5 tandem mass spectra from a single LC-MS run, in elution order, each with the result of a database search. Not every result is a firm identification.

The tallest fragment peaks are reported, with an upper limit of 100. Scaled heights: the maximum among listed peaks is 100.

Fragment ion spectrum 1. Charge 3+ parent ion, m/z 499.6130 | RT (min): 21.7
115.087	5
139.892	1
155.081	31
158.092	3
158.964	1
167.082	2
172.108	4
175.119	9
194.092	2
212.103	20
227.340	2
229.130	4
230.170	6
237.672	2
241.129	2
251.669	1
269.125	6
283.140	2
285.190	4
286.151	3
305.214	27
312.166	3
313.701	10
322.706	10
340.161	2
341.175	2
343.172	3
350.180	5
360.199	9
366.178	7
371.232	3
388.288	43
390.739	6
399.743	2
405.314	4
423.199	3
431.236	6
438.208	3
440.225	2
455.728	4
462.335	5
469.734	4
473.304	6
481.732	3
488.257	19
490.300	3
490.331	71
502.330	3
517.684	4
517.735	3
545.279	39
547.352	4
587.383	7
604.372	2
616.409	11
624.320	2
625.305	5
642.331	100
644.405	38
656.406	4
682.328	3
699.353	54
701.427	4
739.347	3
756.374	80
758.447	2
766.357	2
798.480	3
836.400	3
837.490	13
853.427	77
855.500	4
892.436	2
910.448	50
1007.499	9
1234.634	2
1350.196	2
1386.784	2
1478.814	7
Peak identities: 155.08 int(GP), 158.09 y1-NH3, 175.12 y1, 212.10 int(GPG), 229.13 y2-NH3, 269.13 int(GPGG), 283.14 int(PGGA), 285.19 b3-H2O^2, 286.15 y3-NH3, 305.21 cleaved tag, 313.70 b4-H2O^2, 322.71 b4^2, 340.16 int(PGGAG), 343.17 y4-NH3, 350.18 y9^2, 360.20 y4, 366.18 int(PGPGG), 371.23 b5^2, 390.74 b6-H2O^2, 399.74 b6^2, 405.31 a1, 423.20 int(PGGPGG), 431.24 y5, 455.73 y12^2, 462.34 a2, 473.30 b2-NH3, 488.26 y6, 490.33 b2, 545.28 y7, 587.38 b3, 616.41 a4, 625.31 y8-NH3, 642.33 y8, 644.41 b4, 682.33 y9-NH3, 699.35 y9, 739.35 y10-NH3, 756.37 y10, 798.48 b6, 836.40 y11-NH3, 837.49 b7-H2O, 853.43 y11, 855.50 b7, 910.45 y12, 1007.50 y13
Sequences that fit:
  (+304.21)-KGPGPGGPGGAGGAR | 0.99

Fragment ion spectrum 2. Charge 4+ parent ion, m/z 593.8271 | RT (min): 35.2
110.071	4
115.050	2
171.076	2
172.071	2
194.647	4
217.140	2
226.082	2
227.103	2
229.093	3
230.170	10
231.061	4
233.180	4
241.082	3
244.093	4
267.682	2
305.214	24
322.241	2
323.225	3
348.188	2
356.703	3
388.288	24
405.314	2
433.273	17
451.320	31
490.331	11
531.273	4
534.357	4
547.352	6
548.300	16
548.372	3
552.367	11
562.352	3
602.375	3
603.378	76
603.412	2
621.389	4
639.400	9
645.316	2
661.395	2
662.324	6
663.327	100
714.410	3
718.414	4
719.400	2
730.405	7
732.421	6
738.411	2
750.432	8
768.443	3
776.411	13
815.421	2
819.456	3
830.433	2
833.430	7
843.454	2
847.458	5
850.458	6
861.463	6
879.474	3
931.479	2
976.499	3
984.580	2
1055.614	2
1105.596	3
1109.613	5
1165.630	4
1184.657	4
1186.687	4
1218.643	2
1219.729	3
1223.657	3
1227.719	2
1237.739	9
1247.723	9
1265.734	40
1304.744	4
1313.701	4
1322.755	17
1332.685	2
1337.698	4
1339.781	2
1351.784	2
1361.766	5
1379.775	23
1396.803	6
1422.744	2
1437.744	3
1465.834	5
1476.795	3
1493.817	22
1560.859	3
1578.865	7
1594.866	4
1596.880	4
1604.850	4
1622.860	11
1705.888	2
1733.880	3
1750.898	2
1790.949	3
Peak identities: 115.05 int(GG), 172.07 int(GN), 226.08 int(NE-H2O), 229.09 int(GGN), 231.06 int(DD), 241.08 int(EE(-18.01)), 244.09 int(NE), 267.68 y2-H2O^2, 305.21 cleaved tag, 433.27 b1, 451.32 y1, 490.33 int(GK(+304.21)), 531.27 b2-NH3, 534.36 y2-H2O, 547.35 int(GK(+304.21)G), 548.30 b2, 552.37 y2, 603.41 int(LGK(+304.21)), 621.39 y3-H2O, 639.40 y3, 645.32 b3-H2O, 661.40 int(K(+304.21)GGN), 663.33 b3, 732.42 y4-H2O, 738.41 b9-H2O^2, 750.43 y4, 776.41 b4, 815.42 b5-H2O, 833.43 b5, 861.46 y5-H2O, 879.47 y5, 976.50 y6-NH3, 1237.74 a6, 1247.72 b6-H2O, 1265.73 b6, 1304.74 b7-H2O, 1322.76 b7, 1351.78 a8, 1361.77 b8-H2O, 1379.78 b8, 1465.83 a9, 1476.80 b9-NH3, 1493.82 b9, 1578.87 y10-H2O, 1594.87 a10, 1596.88 y10, 1604.85 b10-H2O, 1622.86 b10, 1705.89 a11, 1733.88 b11
Sequences that fit:
  (+304.21)-QDDLGK(+304.21)GGNEE(-18.01)STK(+304.21) | 0.50
  (+304.21)-QDDLGK(+304.21)GGNEEST(-18.01)K(+304.21) | 0.15
  (+304.21)-QDDLGK(+304.21)GGNE(-18.01)ESTK(+304.21) | 0.15
  (+304.21)-QDDLGK(+304.21)GGNEES(-18.01)TK(+304.21) | 0.10
Too few site-determining ions to place the modification firmly.

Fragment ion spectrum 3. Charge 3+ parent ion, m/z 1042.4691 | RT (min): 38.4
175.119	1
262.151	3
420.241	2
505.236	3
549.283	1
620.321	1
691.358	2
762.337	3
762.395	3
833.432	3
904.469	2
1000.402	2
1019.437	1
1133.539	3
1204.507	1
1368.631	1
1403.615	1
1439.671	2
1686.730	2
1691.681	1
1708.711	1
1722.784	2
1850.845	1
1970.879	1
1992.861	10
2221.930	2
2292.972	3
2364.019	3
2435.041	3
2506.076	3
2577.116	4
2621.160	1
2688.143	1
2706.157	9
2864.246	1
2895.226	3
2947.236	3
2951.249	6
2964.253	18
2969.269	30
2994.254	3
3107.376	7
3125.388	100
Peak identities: no assignments
Sequences that fit: none found

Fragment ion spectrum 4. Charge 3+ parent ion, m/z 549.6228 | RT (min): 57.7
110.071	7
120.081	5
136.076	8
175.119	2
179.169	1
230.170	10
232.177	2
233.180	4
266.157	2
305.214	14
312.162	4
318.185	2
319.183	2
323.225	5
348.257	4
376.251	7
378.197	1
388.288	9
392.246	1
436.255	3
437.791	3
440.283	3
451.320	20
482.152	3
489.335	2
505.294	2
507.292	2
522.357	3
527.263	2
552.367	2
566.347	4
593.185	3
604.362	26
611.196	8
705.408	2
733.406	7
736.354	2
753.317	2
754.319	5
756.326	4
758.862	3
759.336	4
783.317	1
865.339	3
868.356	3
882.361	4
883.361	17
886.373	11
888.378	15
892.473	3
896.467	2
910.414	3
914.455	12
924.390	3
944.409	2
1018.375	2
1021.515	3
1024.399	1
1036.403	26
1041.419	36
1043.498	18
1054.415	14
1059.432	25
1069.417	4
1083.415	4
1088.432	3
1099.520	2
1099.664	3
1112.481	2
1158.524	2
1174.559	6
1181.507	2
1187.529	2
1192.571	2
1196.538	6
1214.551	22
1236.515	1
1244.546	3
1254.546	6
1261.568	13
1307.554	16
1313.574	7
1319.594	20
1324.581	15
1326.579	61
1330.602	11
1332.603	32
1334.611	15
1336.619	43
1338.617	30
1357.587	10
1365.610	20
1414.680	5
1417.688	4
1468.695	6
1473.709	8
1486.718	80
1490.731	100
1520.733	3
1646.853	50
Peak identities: no assignments
Sequences that fit: unknown

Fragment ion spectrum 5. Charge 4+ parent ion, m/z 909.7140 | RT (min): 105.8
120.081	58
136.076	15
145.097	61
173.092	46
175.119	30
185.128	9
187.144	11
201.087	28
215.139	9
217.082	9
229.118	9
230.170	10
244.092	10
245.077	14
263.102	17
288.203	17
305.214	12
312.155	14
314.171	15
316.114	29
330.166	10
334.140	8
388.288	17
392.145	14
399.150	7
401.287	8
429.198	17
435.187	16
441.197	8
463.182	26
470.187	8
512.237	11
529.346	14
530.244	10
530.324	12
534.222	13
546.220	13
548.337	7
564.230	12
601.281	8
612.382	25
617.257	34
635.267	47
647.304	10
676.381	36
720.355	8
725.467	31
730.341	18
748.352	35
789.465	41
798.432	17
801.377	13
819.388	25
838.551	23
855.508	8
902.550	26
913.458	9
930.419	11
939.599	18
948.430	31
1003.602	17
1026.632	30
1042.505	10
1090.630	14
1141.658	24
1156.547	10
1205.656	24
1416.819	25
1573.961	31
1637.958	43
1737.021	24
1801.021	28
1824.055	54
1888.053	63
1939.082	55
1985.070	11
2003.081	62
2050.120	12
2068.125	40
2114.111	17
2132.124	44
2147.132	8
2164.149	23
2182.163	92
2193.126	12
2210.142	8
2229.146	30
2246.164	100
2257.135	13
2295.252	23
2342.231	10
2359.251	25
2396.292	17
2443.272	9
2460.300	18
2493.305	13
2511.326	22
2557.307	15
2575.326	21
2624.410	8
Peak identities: 120.08 immonium F, 136.08 immonium Y, 145.10 a2, 173.09 b2, 175.12 y1, 185.13 int(AI), 187.14 int(TL-CO), 201.09 int(EA), 215.14 int(TL), 217.08 int(DT), 229.12 int(LD), 244.09 int(NE), 245.08 int(DE), 263.10 int(FD), 288.20 y2, 305.21 cleaved tag, 312.16 int(LDT-H2O), 314.17 int(EAI), 316.11 int(DEA), 330.17 int(LDT), 334.14 int(AFD), 392.15 int(FDE), 401.29 y3, 429.20 int(DEAI), 435.19 b4, 463.18 int(AFDE), 529.35 y4, 546.22 b5-H2O, 548.34 int(K(+304.21)D), 564.23 b5, 612.38 y5-CH4SO, 617.26 b6-H2O, 635.27 b6, 676.38 y5, 720.36 a7, 725.47 y6-CH4SO, 730.34 b7-H2O, 748.35 b7, 789.47 y6, 798.43 int(DSYK(+304.21)), 801.38 b8-H2O, 819.39 b8, 838.55 y7-CH4SO, 902.55 y7, 930.42 b9-H2O, 939.60 y8-CH4SO, 948.43 b9, 1003.60 y8, 1026.63 y9-CH4SO, 1090.63 y9, 1141.66 y10-CH4SO, 1205.66 y10, 1573.96 y11-CH4SO, 1637.96 y11, 1737.02 y12-CH4SO, 1801.02 y12, 1824.06 y13-CH4SO, 1888.05 y13, 1939.08 y14-CH4SO, 1985.07 y14-H2O, 2003.08 y14, 2068.13 y15-CH4SO, 2114.11 y15-H2O, 2132.12 y15, 2182.16 y16-CH4SO, 2229.15 y16-NH3, 2246.16 y16, 2295.25 y17-CH4SO, 2342.23 y17-NH3, 2359.25 y17, 2396.29 y18-CH4SO, 2443.27 y18-NH3, 2460.30 y18, 2511.33 y19-CH4SO, 2557.31 y19-H2O, 2575.33 y19, 2624.41 y20-CH4SO
Sequences that fit:
  TAFDEAIAELDTLNEDSYK(+304.21)DSTLIM(+15.99)QLLR | 0.99

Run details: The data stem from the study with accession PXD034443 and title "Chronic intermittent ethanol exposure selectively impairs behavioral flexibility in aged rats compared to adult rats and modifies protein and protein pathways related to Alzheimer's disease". Material from Rattus norvegicus was analysed. Sample conditions: material: hippocampus; time: young adult (8 weeks old at start); tmt mix: ethanol gavage and water gavage rats; fraction: 19. The digestion used trypsin. MS used: Q Exactive HF.